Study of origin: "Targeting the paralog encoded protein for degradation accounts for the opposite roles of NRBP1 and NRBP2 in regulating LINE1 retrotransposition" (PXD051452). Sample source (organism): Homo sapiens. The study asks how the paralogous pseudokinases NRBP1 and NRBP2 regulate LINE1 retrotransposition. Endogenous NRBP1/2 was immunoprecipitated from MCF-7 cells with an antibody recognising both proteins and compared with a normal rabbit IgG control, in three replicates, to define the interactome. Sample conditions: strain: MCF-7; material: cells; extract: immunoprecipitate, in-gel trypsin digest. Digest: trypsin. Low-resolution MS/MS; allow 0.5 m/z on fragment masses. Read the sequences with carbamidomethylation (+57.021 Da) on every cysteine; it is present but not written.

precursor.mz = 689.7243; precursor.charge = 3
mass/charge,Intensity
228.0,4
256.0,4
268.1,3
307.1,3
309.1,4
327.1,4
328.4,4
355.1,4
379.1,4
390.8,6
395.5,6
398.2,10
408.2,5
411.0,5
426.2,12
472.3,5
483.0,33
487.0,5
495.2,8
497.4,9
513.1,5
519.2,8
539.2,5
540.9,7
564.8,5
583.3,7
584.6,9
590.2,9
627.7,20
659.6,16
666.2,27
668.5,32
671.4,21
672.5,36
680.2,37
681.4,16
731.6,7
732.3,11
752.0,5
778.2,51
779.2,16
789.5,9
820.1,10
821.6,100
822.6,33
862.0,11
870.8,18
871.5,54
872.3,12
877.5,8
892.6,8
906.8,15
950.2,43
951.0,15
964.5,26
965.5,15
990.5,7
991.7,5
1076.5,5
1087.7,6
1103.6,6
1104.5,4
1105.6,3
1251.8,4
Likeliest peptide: APSAVSPIPAVIPSPSHKPSK (confidence 99%)
Modified residues: none; Intensity explained: 54%; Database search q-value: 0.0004; Neutral mass: 2066.151 Da; Order not fixed by the main ion series: A1-P2, P7-I8, P9-V11, P13-S14, P15-K21
Labelled peaks: y16(2+) (821.6) | y17(2+) (871.5) | y15(2+) (778.2) | y19(2+) (950.2) | y13(2+) (672.5) | y9(2+) (483.0) | y20(3+) or y6-17 (666.2) | y9 (964.5) | y9 M+1 (965.5) | y18(2+) (906.8) | b5 (426.2) | y17-18(2+) (862.0) | a5 (398.2) | b6-18 (495.2) | b11 (990.5) | b12 (1103.6) | y7(2+) (390.8) | y10(2+) (539.2) | b5-18 (408.2) | b3 (256.0) | b12 M+1 (1104.5) | b4 (327.1) | b4-18 (309.1)